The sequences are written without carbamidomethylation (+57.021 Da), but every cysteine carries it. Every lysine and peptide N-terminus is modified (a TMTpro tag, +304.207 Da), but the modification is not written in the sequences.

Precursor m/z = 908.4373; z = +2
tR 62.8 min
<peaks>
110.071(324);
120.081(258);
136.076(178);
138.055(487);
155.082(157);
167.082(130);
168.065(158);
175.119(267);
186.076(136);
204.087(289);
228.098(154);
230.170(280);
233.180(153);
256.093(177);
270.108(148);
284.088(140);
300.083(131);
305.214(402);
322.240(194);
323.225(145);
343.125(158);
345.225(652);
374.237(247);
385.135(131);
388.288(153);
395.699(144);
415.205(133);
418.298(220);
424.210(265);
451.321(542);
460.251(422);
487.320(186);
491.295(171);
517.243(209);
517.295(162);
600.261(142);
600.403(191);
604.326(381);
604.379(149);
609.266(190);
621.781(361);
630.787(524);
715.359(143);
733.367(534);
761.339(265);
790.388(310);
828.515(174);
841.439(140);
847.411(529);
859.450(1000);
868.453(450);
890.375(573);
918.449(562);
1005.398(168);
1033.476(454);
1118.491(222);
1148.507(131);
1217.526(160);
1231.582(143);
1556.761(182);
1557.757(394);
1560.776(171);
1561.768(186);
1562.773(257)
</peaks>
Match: S[Phospho]LIIDEGEDDLGR
Probability: 99%
Could also be: nothing close
Mods: phosphorylation on S1 | Elemental formula: C67[13C]7H124N17[15N]2O31P | Calculated monoisotopic mass: 1814.8624 Da | Intensity explained: 27% | Precursor neutral mass: 1814.860 Da | Order taken from the database: S1-L2, G7-D9, L11-G12
Marked peaks: y1 at 175.119, cleaved tag at 305.214, y3 at 345.225, y4 at 460.251, b2-H3PO4 at 487.320, b3-H3PO4 at 600.403, y7 at 761.339, b5-H3PO4 at 828.515, precursor-H3PO4++ at 859.450, y8 at 890.375, y9 at 1005.398, y10 at 1118.491, y11 at 1231.582

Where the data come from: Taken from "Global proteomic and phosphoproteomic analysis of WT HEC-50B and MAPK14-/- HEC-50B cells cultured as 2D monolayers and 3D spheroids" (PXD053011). The sample material stems from Homo sapiens. Sample details: strain: HEC-50B; material: cells; time: 12 days culture; extract: phosphopeptides (Fe-NTA enrichment); mixed conditions: wild type and MAPK14 knockout, 2D monolayer and 3D spheroid; fraction: 2. The proteins had been digested by trypsin. Instrument: Orbitrap Exploris 480 (fragmentation by HCD).